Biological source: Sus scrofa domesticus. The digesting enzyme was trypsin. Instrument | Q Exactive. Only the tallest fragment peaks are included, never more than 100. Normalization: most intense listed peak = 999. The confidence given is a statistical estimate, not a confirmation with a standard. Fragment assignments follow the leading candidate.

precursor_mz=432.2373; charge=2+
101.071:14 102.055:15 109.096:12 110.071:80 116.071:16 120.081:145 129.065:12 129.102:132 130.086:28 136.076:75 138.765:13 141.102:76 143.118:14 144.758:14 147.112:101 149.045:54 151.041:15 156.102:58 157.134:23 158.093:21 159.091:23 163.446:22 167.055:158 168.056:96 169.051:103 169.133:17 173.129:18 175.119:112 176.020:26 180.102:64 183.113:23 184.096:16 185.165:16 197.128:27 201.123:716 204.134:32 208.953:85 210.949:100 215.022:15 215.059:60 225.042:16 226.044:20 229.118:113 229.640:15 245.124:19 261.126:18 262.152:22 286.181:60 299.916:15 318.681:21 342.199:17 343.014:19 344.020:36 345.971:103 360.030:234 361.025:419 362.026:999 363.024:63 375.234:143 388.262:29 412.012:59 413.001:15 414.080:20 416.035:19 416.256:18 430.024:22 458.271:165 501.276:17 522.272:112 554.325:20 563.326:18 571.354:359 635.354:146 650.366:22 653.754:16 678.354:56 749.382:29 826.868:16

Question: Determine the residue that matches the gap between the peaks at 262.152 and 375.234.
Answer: The residue mass of leucine or isoleucine (L/I) is 113.084, which matches the gap of 113.082.

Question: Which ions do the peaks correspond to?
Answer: y1 +R = 175.119 | y2 +S = 262.152 | y3 +I = 375.234 | y4 +M(+15.99) = 522.272 | y5 +L = 635.354 | b2 +DI = 229.118 | b3 +L = 342.199 | y1-17 = 158.093 | y2-17 = 245.124 | y4-64 = 458.271 | y5-64 = 571.354 | a2 = 201.123

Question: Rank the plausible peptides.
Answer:
1. DILM(+15.99)ISR	99%

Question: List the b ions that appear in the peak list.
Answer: b2 and b3.

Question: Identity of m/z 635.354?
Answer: That peak, m/z 635.354, is y5: the last 5 residues (LMISR), charge 1+.